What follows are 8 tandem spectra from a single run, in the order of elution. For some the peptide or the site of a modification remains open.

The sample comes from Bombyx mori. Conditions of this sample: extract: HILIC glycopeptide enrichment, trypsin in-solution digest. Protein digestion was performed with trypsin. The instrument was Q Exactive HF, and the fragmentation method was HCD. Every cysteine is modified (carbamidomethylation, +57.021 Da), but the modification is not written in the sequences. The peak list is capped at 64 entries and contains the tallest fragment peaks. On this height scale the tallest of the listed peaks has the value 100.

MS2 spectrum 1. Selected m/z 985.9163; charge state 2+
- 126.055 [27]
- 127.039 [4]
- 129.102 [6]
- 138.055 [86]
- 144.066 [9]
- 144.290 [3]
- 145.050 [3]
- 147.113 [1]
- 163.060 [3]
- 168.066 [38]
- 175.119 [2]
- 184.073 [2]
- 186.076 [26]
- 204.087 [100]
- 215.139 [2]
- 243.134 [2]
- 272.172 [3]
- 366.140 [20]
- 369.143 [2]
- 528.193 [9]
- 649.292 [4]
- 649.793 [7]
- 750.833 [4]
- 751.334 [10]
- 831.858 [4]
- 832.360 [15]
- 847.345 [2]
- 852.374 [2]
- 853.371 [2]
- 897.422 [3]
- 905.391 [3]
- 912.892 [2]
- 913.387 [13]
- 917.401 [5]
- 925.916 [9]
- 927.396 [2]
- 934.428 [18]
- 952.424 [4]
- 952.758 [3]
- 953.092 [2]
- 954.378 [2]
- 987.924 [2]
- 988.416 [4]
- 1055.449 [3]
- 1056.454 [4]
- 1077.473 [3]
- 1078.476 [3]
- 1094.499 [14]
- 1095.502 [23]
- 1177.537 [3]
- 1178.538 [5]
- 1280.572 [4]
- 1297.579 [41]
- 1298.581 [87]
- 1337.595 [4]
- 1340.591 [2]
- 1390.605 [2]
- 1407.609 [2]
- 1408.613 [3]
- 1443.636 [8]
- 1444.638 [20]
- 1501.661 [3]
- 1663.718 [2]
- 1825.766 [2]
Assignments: 147.113 [y1+], 852.374 [y8+], 243.134 [b2+], 847.345 [b8+], 129.102 [y1-H2O+], 215.139 [a2+], 138.055 [ox HexNAc fragment], 144.066 [ox HexNAc fragment], 168.066 [ox HexNAc-2H2O], 186.076 [ox HexNAc-H2O], 204.087 [ox HexNAc], 366.140 [ox HexHexNAc], 528.193 [ox Hex2HexNAc], 649.292 [Y1++], 750.833 [Y2++], 831.858 [Y3++], 912.892 [Y4++], 1094.499 [Y0+], 1297.579 [Y1+], 1443.636 [Y1+Fuc+], 853.371 [y8+ M+1]
Best hit: LEGAACN[+876.3223]MTK (confidence 90%)
Monoisotopic mass: 1969.8119 Da
Protein match: Aminopeptidase N-13 (101736877, I3VR84)
Position in protein: 672-681
Observed mass: 1969.818 Da

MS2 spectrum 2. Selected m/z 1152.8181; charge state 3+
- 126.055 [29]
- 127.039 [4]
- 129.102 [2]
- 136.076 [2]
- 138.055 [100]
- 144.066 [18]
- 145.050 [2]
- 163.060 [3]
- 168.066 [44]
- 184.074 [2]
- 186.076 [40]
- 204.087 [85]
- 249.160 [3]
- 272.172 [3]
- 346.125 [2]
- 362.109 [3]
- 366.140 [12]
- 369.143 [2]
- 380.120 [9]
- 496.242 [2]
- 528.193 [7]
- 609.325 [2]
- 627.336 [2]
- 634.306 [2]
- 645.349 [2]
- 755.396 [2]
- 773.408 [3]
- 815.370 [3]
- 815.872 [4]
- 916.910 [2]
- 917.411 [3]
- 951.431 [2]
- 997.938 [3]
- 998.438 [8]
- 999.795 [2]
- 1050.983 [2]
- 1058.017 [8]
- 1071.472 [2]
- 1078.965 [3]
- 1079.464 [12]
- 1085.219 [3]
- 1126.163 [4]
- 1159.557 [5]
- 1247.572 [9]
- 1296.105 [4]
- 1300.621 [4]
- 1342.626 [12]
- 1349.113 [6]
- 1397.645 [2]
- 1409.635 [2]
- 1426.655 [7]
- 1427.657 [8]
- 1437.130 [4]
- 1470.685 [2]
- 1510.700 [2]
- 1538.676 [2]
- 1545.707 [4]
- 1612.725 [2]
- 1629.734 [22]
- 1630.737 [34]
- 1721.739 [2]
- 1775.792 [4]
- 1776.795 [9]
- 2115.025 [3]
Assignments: no assignments
Best hit: not identified
Observed mass: 3455.432 Da

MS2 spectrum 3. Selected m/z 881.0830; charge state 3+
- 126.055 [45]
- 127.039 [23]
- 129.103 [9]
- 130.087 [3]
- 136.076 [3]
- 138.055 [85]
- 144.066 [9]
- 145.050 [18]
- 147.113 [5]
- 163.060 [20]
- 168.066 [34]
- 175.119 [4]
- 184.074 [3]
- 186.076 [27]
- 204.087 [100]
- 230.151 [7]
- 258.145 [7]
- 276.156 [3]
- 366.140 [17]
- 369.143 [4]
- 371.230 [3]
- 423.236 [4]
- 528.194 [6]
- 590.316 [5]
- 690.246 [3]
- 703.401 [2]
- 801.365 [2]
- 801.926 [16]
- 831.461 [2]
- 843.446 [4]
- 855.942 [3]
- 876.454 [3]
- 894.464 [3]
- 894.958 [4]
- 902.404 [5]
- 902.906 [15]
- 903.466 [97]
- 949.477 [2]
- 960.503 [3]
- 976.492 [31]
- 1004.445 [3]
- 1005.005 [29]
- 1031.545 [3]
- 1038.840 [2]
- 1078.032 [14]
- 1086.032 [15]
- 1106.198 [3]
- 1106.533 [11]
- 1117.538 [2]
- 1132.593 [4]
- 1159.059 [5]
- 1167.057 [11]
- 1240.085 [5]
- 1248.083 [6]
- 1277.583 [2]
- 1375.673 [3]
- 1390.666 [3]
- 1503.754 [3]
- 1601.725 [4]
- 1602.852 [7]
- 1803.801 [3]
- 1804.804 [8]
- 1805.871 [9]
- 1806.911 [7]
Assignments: 147.113 [y1+], 276.156 [y2+], 590.316 [y5+], 703.401 [y6+], 831.461 [y7+], 960.503 [y8+], 1031.545 [y9+], 1132.593 [y10+], 1375.673 [y12+], 129.103 [y1-H2O+], 130.087 [y1-NH3+], 258.145 [y2-H2O+], 371.230 [y3-H2O+], 138.055 [ox HexNAc fragment], 144.066 [ox HexNAc fragment], 168.066 [ox HexNAc-2H2O], 186.076 [ox HexNAc-H2O], 204.087 [ox HexNAc], 366.140 [ox HexHexNAc], 528.194 [ox Hex2HexNAc], 801.926 [Y0++], 903.466 [Y1++], 976.492 [Y1+Fuc++], 1005.005 [Y2++], 1078.032 [Y2+Fuc++], 1086.032 [Y3++], 1167.057 [Y4++], 1248.083 [Y5++], 1602.852 [Y0+]
Best hit: KVNETAEQLSNLEK, glycosylated (about 1038 Da of glycan, composition uncertain) (confidence 90%)
Observed mass: 2640.227 Da

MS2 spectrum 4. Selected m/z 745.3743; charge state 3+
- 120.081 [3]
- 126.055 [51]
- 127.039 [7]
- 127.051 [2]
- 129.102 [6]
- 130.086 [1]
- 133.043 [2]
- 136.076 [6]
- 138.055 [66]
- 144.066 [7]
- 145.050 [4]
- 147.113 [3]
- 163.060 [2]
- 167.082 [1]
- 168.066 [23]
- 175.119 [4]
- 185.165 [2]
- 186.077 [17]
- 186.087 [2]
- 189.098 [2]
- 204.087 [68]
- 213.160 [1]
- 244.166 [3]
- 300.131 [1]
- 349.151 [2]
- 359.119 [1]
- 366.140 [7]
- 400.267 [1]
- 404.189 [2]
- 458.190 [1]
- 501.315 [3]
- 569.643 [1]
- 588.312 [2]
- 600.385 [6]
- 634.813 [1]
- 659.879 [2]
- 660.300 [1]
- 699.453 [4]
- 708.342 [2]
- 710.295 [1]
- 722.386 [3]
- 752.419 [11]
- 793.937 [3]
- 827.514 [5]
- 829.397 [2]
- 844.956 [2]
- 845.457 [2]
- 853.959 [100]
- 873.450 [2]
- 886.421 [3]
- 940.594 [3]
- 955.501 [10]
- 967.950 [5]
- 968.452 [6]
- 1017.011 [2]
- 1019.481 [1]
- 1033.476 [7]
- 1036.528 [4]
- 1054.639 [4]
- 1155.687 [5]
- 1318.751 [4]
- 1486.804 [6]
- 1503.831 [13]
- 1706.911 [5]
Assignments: 147.113 [y1+], 244.166 [y2+], 400.267 [y3+], 501.315 [y4+], 600.385 [y5+], 699.453 [y6+], 827.514 [y7+], 940.594 [y8+], 1054.639 [y9+], 1155.687 [y10+], 1318.751 [y11+], 659.879 [y11++], 186.087 [b2+], 349.151 [b3+], 129.102 [y1-H2O+], 130.086 [y1-NH3+], 660.300 [b6-NH3+], 138.055 [ox HexNAc fragment], 144.066 [ox HexNAc fragment], 168.066 [ox HexNAc-2H2O], 186.077 [ox HexNAc-H2O], 204.087 [ox HexNAc], 366.140 [ox HexHexNAc], 569.643 [Y1+++], 752.419 [Y0++], 853.959 [Y1++], 955.501 [Y2++], 1036.528 [Y3++], 1503.831 [Y0+], 1706.911 [Y1+], 136.076 [imm Y]
Best hit: ANYTNLQVVTRPK with an N-glycan of about 730 Da, composition not settled (confidence 90%)
Observed mass: 2233.101 Da

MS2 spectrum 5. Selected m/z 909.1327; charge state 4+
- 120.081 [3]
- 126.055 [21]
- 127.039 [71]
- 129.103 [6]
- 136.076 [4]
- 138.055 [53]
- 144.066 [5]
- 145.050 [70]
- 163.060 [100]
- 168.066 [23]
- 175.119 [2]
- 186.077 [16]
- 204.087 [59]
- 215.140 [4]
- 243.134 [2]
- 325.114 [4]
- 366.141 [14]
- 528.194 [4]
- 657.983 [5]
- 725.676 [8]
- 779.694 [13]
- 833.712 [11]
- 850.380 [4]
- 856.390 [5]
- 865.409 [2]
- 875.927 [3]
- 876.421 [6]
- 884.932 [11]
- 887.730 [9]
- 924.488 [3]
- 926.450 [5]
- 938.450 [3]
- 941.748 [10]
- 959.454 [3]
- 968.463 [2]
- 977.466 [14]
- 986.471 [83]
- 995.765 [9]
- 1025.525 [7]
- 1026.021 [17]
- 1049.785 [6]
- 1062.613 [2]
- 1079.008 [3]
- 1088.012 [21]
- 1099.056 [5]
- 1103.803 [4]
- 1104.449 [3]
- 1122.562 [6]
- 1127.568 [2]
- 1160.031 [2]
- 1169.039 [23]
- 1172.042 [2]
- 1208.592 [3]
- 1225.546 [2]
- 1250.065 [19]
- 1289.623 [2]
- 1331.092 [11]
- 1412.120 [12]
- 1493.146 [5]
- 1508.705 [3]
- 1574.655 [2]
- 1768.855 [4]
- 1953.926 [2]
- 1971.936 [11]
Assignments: 243.134 [b2+], 1122.562 [b9+], 1508.705 [b13+], 129.103 [y1-H2O+], 215.140 [a2+], 138.055 [ox HexNAc fragment], 144.066 [ox HexNAc fragment], 168.066 [ox HexNAc-2H2O], 186.077 [ox HexNAc-H2O], 204.087 [ox HexNAc], 366.141 [ox HexHexNAc], 528.194 [ox Hex2HexNAc], 657.983 [Y1+++], 725.676 [Y2+++], 779.694 [Y3+++], 833.712 [Y4+++], 884.932 [Y0++], 887.730 [Y5+++], 986.471 [Y1++], 1088.012 [Y2++], 1169.039 [Y3++], 1250.065 [Y4++], 1331.092 [Y5++], 1768.855 [Y0+], 1971.936 [Y1+], 136.076 [imm Y]
Best hit: EIYLLDHTHPSSDN[+1864.6342]K (confidence 90%)
Monoisotopic mass: 3632.4769 Da
Protein match: UDP-glucose:glycoprotein glucosyltransferase (A0A8R2R505)
Position in protein: 175-189
Observed mass: 3632.502 Da

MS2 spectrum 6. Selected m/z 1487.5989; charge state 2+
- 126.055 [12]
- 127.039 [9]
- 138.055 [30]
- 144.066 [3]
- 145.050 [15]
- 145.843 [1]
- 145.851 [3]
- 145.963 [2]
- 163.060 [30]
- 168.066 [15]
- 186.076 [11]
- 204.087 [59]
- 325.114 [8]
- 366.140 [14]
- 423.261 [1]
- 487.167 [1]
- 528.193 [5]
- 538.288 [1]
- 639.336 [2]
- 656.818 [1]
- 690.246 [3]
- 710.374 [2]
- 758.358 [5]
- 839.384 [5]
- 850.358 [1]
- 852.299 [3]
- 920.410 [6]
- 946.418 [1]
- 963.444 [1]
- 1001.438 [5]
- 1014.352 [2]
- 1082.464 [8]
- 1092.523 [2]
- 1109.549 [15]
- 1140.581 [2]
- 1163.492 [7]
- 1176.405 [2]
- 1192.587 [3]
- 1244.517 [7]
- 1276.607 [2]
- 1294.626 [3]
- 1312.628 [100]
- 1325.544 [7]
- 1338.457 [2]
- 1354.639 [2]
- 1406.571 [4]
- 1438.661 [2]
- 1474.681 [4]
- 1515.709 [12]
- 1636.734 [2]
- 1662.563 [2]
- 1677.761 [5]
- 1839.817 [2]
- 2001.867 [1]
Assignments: 423.261 [y3+], 538.288 [y4+], 639.336 [y5+], 710.374 [y6+], 850.358 [b8+], 963.444 [b9+], 946.418 [b9-NH3+], 138.055 [ox HexNAc fragment], 144.066 [ox HexNAc fragment], 168.066 [ox HexNAc-2H2O], 186.076 [ox HexNAc-H2O], 204.087 [ox HexNAc], 366.140 [ox HexHexNAc], 528.193 [ox Hex2HexNAc], 656.818 [Y1++], 758.358 [Y2++], 839.384 [Y3++], 920.410 [Y4++], 1001.438 [Y5++], 1109.549 [Y0+], 1312.628 [Y1+], 1515.709 [Y2+], 1677.761 [Y3+], 1839.817 [Y4+], 2001.867 [Y5+]
Best hit: GDIN[+1864.6342]ATDYLK (confidence 90%)
Monoisotopic mass: 2973.1742 Da
Protein match: Cubilin (A0A8R2R269)
Position in protein: 2125-2134
Observed mass: 2973.183 Da

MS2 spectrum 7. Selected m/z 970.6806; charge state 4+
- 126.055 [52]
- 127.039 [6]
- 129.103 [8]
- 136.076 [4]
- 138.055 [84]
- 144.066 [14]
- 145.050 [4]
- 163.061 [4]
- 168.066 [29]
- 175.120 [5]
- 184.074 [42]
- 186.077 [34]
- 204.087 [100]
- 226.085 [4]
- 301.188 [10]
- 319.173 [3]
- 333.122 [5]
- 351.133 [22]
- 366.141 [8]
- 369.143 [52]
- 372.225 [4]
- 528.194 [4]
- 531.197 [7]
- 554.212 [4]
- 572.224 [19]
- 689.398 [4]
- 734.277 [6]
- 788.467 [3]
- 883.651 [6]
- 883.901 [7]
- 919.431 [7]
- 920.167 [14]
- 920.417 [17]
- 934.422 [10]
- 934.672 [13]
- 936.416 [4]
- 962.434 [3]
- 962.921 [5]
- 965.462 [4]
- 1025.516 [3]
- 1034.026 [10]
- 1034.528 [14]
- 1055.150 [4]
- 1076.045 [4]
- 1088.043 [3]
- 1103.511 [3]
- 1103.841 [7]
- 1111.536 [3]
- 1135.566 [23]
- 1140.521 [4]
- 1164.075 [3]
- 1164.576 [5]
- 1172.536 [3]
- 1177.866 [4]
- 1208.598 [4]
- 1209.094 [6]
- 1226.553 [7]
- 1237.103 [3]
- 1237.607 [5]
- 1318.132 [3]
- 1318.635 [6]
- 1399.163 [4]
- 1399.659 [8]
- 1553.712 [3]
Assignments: no assignments
Best hit: unassigned
Observed mass: 3878.693 Da

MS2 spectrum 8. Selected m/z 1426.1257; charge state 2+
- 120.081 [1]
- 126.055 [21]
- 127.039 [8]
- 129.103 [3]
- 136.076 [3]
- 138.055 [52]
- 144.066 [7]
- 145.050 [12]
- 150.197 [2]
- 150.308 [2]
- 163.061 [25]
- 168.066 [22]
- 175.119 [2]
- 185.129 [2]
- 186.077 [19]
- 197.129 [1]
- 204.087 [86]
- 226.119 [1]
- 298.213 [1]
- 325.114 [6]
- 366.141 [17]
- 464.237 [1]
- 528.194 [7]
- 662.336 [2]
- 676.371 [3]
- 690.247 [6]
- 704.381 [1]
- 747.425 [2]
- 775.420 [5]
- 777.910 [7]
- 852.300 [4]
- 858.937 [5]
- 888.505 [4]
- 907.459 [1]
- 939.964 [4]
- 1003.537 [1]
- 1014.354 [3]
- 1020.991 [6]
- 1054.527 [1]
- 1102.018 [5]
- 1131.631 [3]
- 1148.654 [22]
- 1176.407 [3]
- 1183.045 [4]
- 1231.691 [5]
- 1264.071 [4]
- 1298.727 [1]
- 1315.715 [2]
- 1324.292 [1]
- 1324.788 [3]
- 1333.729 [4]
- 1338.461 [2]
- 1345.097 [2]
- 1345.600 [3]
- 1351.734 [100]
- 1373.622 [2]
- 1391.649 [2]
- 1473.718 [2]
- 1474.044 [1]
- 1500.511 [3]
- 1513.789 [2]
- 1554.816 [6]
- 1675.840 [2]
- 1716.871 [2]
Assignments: 704.381 [y6+], 185.129 [b2+], 298.213 [b3+], 662.336 [b6+], 775.420 [b7+], 888.505 [b8+], 129.103 [y1-H2O+], 747.425 [a7+], 138.055 [ox HexNAc fragment], 144.066 [ox HexNAc fragment], 168.066 [ox HexNAc-2H2O], 186.077 [ox HexNAc-H2O], 204.087 [ox HexNAc], 366.141 [ox HexHexNAc], 528.194 [ox Hex2HexNAc], 676.371 [Y1++], 777.910 [Y2++], 858.937 [Y3++], 939.964 [Y4++], 1020.991 [Y5++], 1148.654 [Y0+], 1351.734 [Y1+], 1554.816 [Y2+], 1716.871 [Y3+], 120.081 [imm F]
Best hit: IALFCGLIN[+1702.5813]K (confidence 90%)
Monoisotopic mass: 2850.2237 Da
Protein match: Cubilin (A0A8R2R269)
Position in protein: 3165-3174
Observed mass: 2850.237 Da